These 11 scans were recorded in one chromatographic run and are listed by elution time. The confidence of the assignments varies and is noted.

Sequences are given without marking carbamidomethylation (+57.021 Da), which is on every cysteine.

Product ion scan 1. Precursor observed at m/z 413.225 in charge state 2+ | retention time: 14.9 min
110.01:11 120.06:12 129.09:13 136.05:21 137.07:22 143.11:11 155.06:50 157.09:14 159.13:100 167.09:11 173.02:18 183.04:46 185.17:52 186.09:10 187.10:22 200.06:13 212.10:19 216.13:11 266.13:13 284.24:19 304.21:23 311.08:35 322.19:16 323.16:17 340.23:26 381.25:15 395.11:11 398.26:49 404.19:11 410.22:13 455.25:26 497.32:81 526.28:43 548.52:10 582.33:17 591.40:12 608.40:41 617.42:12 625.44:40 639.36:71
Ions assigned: 185.17 -> y1, 284.24 -> y2, 398.26 -> y3, 497.32 -> y4, 625.44 -> y5, 167.09 -> y1-H2O, 266.13 -> y2-H2O, 381.25 -> y3-NH3, 183.04 -> b2-H2O, 311.08 -> b3-H2O, 410.22 -> b4-H2O, 404.19 -> precursor-H2O 2+
Plausible peptides:
* EAQVNVR(+10.01) | 0.99
Modified residues: a heavy SILAC label on R7 | Chemical formula: C27[13C]6H58N8[15N]4O12 | Matched intensity: 36% | Observed mass: 824.435 Da

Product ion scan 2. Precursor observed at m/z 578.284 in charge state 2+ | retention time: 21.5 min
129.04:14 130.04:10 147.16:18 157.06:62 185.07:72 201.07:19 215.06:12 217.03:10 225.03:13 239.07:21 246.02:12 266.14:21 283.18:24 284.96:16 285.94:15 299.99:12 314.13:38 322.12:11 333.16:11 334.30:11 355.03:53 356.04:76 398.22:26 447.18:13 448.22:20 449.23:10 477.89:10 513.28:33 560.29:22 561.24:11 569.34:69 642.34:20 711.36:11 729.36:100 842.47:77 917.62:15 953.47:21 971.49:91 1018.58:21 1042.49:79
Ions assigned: 283.18 -> y2, 398.22 -> y3, 513.28 -> y4, 642.34 -> y5, 729.36 -> y6, 842.47 -> y7, 971.49 -> y8, 1042.49 -> y9, 185.07 -> b2, 314.13 -> b3, 266.14 -> y2-NH3, 711.36 -> y6-H2O, 953.47 -> y8-H2O, 157.06 -> a2, 569.34 -> precursor-H2O 2+
Plausible peptides:
* IAELSEDDQK(+8.01) | 0.99
Modified residues: a heavy SILAC label on K10 | Chemical formula: C41[13C]6H78N10[15N]2O21 | Matched intensity: 62% | Observed mass: 1154.553 Da

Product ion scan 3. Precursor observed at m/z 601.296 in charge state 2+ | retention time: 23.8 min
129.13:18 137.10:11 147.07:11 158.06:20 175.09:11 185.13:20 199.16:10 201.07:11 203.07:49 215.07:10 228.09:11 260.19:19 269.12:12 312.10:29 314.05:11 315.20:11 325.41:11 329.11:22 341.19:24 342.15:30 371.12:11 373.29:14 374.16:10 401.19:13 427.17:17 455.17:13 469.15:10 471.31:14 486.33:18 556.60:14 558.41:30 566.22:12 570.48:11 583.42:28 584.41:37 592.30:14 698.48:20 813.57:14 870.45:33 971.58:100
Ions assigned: 185.13 -> y1, 471.31 -> y4, 584.41 -> y5, 698.48 -> y6, 813.57 -> y7, 870.45 -> y8, 971.58 -> y9, 203.07 -> a2, 486.33 -> y9 2+ or b5-H2O, 592.30 -> precursor-H2O 2+
Plausible peptides:
* MVTGDNINTAR(+10.01) | 0.99
Modified residues: a heavy SILAC label on R11 | Chemical formula: C41[13C]6H82N12[15N]4O18S | Matched intensity: 41% | Observed mass: 1200.577 Da

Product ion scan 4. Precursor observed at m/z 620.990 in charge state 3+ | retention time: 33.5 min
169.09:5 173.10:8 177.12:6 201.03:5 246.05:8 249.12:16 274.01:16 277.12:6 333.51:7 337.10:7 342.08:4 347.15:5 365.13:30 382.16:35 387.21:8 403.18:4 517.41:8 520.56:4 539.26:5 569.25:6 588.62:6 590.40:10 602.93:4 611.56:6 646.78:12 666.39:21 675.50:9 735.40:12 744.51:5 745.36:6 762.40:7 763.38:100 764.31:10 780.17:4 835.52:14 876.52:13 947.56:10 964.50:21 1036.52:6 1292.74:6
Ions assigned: 539.26 -> y4, 735.40 -> y6, 947.56 -> y8, 365.13 -> b3, 590.40 -> b5, 347.15 -> b3-H2O
Plausible peptides:
* DK(+8.01)LPQPVQPDPVSHCK(+8.01) | 0.75
Observed mass: 1859.948 Da

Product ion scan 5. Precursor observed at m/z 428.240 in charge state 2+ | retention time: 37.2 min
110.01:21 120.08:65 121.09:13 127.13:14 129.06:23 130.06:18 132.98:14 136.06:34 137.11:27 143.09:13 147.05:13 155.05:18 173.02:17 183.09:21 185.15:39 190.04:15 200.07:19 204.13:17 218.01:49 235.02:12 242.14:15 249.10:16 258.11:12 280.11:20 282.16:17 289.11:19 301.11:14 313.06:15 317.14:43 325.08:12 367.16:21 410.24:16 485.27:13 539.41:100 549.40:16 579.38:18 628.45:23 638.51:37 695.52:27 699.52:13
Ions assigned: 185.15 -> y1, 539.41 -> y5, 638.51 -> y6, 695.52 -> y7, 218.01 -> b2, 317.14 -> b3, 200.07 -> b2-H2O, 132.98 -> a1, 190.04 -> a2, 289.11 -> a3
Plausible peptides:
* CGVLGALR(+10.01) | 0.98
Modified residues: a heavy SILAC label on R8 | Chemical formula: C29[13C]6H64N8[15N]4O10S | Matched intensity: 39% | Observed mass: 854.465 Da

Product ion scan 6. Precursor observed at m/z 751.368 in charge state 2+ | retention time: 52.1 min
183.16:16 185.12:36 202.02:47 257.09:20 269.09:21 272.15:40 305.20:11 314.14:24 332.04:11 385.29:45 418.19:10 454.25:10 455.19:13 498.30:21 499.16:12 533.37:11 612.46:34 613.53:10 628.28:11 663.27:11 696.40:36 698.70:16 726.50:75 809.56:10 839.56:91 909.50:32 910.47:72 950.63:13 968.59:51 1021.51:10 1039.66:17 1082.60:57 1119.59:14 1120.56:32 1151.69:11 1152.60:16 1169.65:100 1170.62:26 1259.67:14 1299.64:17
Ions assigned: 185.12 -> y1, 272.15 -> y2, 385.29 -> y3, 498.30 -> y4, 612.46 -> y5, 726.50 -> y6, 839.56 -> y7, 968.59 -> y8, 1082.60 -> y9, 1169.65 -> y10, 202.02 -> b3, 663.27 -> b7, 950.63 -> y8-H2O, 1151.69 -> y10-H2O, 1152.60 -> y10-NH3, 1299.64 -> b13-H2O, 305.20 -> a4, 613.53 -> y5 isotope, 1170.62 -> y10 isotope
Plausible peptides:
* SGGMSNELNNIISR(+10.01) | 0.99
Modified residues: a heavy SILAC label on R14 | Chemical formula: C53[13C]6H102N16[15N]4O23S | Matched intensity: 63% | Observed mass: 1500.721 Da

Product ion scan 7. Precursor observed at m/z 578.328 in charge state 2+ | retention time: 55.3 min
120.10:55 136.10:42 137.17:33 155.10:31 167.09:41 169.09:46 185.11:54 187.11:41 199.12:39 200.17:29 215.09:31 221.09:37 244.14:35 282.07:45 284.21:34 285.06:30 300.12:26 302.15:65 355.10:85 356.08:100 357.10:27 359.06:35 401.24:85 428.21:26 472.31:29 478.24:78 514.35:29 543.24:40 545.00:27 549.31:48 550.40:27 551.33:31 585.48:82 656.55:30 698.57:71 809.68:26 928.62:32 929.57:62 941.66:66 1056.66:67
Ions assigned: 155.10 -> y1, 401.24 -> y3, 514.35 -> y4, 585.48 -> y5, 698.57 -> y6, 941.66 -> y8, 1056.66 -> y9, 215.09 -> b2, 284.21 -> y2-H2O, 187.11 -> a2, 302.15 -> a3 or y2, 120.10 -> F immonium
Plausible peptides:
* VDDQIAIVFK(+8.01) | 0.99
Modified residues: a heavy SILAC label on K10 | Chemical formula: C47[13C]6H86N10[15N]2O16 | Matched intensity: 36% | Observed mass: 1154.641 Da

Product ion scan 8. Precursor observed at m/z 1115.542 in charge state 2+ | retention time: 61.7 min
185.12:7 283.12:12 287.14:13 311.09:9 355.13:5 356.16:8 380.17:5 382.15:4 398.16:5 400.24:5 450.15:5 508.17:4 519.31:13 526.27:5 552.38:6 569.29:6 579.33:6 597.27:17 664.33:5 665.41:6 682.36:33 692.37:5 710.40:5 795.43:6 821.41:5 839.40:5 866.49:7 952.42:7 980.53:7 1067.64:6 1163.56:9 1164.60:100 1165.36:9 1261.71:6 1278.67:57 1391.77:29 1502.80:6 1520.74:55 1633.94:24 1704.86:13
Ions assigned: 185.12 -> y1, 356.16 -> y3, 519.31 -> y4, 682.36 -> y5, 795.43 -> y6, 866.49 -> y7, 980.53 -> y8, 1067.64 -> y9, 1164.60 -> y10, 1278.67 -> y11, 1391.77 -> y12, 1520.74 -> y13, 1633.94 -> y14, 1704.86 -> y15, 311.09 -> b2, 398.16 -> b3, 526.27 -> b4, 597.27 -> b5, 710.40 -> b6, 839.40 -> b7, 952.42 -> b8, 1163.56 -> b10, 664.33 -> y5-H2O, 665.41 -> y5-NH3, 1261.71 -> y11-NH3, 1502.80 -> y13-H2O, 380.17 -> b3-H2O, 508.17 -> b4-H2O, 579.33 -> b5-H2O, 692.37 -> b6-H2O, 821.41 -> b7-H2O, 283.12 -> a2, 569.29 -> a5
Plausible peptides:
* FYSQAIELNPSNAIYYGNR(+10.01) | 0.99
Modified residues: a heavy SILAC label on R19 | Chemical formula: C95[13C]6H146N22[15N]4O31 | Matched intensity: 91% | Observed mass: 2229.069 Da

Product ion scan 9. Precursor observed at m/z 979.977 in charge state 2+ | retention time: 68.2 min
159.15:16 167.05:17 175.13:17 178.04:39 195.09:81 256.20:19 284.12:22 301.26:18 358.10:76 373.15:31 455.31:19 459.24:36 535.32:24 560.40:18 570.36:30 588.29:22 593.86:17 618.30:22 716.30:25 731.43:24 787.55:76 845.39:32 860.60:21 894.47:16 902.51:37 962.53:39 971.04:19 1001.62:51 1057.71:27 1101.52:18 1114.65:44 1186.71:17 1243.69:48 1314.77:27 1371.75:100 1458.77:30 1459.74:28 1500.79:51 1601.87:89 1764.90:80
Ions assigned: 455.31 -> y3, 618.30 -> y4, 731.43 -> y5, 894.47 -> y6, 1057.71 -> y7, 902.51 -> b9, 1601.87 -> b14-NH3, 971.04 -> precursor-H2O 2+, 159.15 -> W immonium
Plausible peptides:
* FGIGDGNLQYYLYNWK(+8.01) | 0.85
Modified residues: a heavy SILAC label on K16 | Chemical formula: C88[13C]6H127N19[15N]2O25 | Matched intensity: 19% | Observed mass: 1957.939 Da

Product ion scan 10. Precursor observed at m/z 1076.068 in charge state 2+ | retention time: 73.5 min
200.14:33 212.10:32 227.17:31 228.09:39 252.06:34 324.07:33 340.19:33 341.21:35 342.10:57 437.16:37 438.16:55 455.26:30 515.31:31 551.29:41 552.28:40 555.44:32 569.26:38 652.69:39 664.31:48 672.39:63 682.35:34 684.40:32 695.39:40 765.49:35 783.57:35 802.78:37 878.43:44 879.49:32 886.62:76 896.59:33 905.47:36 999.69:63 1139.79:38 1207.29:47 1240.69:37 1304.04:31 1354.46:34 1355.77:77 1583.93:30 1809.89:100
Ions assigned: 672.39 -> y6, 886.62 -> y8, 999.69 -> y9, 1240.69 -> y11, 1355.77 -> y12, 1583.93 -> y14, 1809.89 -> y16, 905.47 -> y16 2+, 228.09 -> b2, 342.10 -> b3, 324.07 -> b3-H2O, 551.29 -> b5-NH3, 200.14 -> a2
Plausible peptides:
* NLNPEDIDQLITISGMVIR(+10.01) | 0.90
Modified residues: a heavy SILAC label on R19 | Chemical formula: C86[13C]6H157N21[15N]4O31S | Matched intensity: 41% | Observed mass: 2150.121 Da

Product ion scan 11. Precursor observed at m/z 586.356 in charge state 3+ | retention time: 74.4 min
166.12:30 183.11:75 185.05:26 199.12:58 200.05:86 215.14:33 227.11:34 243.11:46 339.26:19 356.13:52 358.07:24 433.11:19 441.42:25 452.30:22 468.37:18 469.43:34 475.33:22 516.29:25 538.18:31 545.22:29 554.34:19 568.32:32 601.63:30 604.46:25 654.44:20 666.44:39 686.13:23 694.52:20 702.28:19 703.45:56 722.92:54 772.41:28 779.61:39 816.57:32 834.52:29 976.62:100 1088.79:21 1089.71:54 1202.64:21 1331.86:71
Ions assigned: 475.33 -> y4, 604.46 -> y5, 703.45 -> y6, 816.57 -> y7, 976.62 -> y8, 1089.71 -> y9, 545.22 -> y9 2+, 1202.64 -> y10, 601.63 -> y10 2+, 1331.86 -> y11, 666.44 -> y11 2+, 722.92 -> y12 2+, 779.61 -> y13 2+, 200.05 -> b2, 834.52 -> y14-H2O 2+, 183.11 -> b2-NH3, 568.32 -> b10-H2O 2+
Plausible peptides:
* AQIIELLCIVEALK(+8.01)K(+8.01) | 0.99
Modified residues: a heavy SILAC label on K14 and a heavy SILAC label on K15 | Chemical formula: C67[13C]12H141N15[15N]4O22S | Matched intensity: 55% | Observed mass: 1756.046 Da

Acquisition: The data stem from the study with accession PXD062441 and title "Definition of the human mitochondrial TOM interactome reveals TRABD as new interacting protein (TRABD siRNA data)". The sample was prepared from Homo sapiens. Recorded for this sample: strain: HEK293 Flp-In T-REx; material: whole cell lysate; medium: SILAC DMEM high glucose with 10% dialyzed FBS; time: 72 h after siRNA transfection; silac mix: TRABD siRNA versus non-targeting siRNA. Digestion enzyme: trypsin. Acquired on Orbitrap Ascend with HCD. Fragment tolerance: 0.5 m/z.